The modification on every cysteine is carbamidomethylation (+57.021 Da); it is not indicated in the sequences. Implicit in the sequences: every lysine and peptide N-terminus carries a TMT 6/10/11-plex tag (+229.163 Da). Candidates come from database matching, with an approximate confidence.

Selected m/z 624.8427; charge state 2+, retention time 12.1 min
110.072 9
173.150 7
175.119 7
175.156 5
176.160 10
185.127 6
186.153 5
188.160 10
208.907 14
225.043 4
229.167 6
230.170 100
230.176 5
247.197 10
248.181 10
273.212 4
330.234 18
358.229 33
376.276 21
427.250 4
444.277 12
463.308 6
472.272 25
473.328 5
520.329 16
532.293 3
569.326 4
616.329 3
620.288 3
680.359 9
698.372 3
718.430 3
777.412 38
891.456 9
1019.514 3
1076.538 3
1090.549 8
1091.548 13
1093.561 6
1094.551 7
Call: QNPCGSK
Est. probability: 99%
Modifications: only the fixed ones
Calculated monoisotopic mass: 1247.6698 Da
Error: +0.8 ppm
Cleavages seen: 6 of 6
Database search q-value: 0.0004
From protein: Cyclin-dependent kinase inhibitor 1 (CDKN1A, P38936)
Location: 10-16
Organism: Homo sapiens
Neutral mass: 1247.671 Da
Order not fixed by the main ion series: none
Fragment matches:
whole tag 230.17
a1 330.23
b1 358.23
y1 376.28
a2 444.28
y2 463.31
b2 472.27
y3 520.33
b3 569.33
precursor-NH3++ 616.33
y4 680.36
y5 777.41
y6 891.46

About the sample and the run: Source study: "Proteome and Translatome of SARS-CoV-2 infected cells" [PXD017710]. The sample originates from Homo sapiens. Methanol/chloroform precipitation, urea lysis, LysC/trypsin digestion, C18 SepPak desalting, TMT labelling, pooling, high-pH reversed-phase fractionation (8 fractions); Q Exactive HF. Sample details: run type: fraction series; material: cells; fraction: 4. Proteolysis: trypsin. Spectra from Q Exactive HF, fragmentation method HCD.